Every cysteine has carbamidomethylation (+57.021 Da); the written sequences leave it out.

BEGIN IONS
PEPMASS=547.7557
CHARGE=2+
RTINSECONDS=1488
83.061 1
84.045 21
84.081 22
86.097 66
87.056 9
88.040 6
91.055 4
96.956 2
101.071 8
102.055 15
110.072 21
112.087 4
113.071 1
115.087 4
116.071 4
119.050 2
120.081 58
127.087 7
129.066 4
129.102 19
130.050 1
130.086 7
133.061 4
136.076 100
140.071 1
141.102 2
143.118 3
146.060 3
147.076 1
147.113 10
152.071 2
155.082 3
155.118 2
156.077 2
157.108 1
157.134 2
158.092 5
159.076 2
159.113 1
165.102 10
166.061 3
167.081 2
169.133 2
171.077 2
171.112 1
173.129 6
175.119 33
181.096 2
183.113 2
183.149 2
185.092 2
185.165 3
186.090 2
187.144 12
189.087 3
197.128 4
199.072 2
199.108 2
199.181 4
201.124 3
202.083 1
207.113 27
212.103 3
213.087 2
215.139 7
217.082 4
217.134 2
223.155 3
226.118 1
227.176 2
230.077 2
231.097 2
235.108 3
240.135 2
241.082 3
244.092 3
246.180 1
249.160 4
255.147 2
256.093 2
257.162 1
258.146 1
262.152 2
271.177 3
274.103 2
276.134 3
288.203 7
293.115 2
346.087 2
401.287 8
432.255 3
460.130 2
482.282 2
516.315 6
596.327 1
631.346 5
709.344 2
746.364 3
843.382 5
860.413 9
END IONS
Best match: AYNDDDLIR
Assignment confidence: 90%
PTMs: none | Calculated monoisotopic mass: 1093.5040 Da | Precursor error: -6.5 ppm | Intensity explained: 46% | Cleavages seen: 7 of 8 | Neutral mass: 1093.497 Da | Order taken from the database: A1-Y2
Assignments: Imm-L/I = 86.097 | Imm-N = 87.056 | Imm-D = 88.040 | Imm-R-NH3 = 112.087 | Imm-Y = 136.076 | y1-H2O+ = 157.108 | y1-NH3+ = 158.092 | y1+ = 175.119 | LI-CO internal = 199.181 | ND-CO internal = 202.083 | a2+ = 207.113 | LI internal = 227.176 | ND internal = 230.077 | b2+ = 235.108 | y2-NH3+ = 271.177 | y2+ = 288.203 | DDD internal = 346.087 | y3+ = 401.287 | NDDD internal = 460.130 | y4+ = 516.315 | y5+ = 631.346 | y6+ = 746.364 | y7-NH3+ = 843.382 | y7+ = 860.413

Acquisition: The proteins underwent trypsin digestion. MS2 fragmentation method: HCD.